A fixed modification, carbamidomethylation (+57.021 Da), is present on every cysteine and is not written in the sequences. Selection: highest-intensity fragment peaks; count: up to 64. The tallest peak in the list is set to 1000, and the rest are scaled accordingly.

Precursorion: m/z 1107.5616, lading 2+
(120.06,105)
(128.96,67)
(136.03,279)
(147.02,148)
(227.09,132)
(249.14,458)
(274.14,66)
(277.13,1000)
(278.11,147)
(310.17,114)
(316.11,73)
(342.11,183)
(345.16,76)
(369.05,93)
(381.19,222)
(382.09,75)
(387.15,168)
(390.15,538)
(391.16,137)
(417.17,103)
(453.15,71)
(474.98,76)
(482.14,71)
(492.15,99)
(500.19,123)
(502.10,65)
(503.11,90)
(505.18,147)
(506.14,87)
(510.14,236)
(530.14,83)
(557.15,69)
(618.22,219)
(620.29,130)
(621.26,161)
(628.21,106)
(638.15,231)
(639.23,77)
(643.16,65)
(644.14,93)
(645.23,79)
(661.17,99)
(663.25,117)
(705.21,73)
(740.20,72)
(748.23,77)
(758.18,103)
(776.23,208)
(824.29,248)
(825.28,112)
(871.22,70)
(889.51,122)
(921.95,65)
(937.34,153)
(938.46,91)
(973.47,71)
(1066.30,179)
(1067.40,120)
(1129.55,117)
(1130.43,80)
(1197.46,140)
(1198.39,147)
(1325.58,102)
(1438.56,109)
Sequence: LYLLDSAIQMELWQEAYK
Certainty: 0.99
Formula: C103H156N22O30S | Explained intensity: 66% | Protein's organism: Drosophila melanogaster | Precursor neutral mass: 2213.109 Da | Order taken from the database: L1-Y2
Ions assigned:
ion	m/z
y1-H2O	128.96
imm(Y)	136.03
y1	147.02
a2	249.14
b2	277.13
y2	310.17
y3	381.19
y3 M+1	382.09
b3	390.15
b3 M+1	391.16
y4-H2O	492.15
b4	503.11
y4	510.14
b5	618.22
y5-H2O	620.29
y5-NH3	621.26
y5	638.15
y5 M+1	639.23
y10^2	663.25
b6	705.21
a7	748.23
b7	776.23
y6	824.29
y6 M+1	825.28
b8	889.51
y7	937.34
y7 M+1	938.46
y8	1066.30
y8 M+1	1067.40
y9	1197.46
y10	1325.58
y11	1438.56

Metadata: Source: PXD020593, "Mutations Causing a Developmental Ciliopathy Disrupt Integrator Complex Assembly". Species in the dataset: Drosophila melanogaster and Homo sapiens. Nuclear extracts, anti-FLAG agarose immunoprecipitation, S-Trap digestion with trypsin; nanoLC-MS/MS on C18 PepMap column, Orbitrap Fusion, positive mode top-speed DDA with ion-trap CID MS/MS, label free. The sample: strain: S2. Digest: trypsin. The instrument used was Orbitrap Fusion. Fragment tolerance: 0.5 m/z.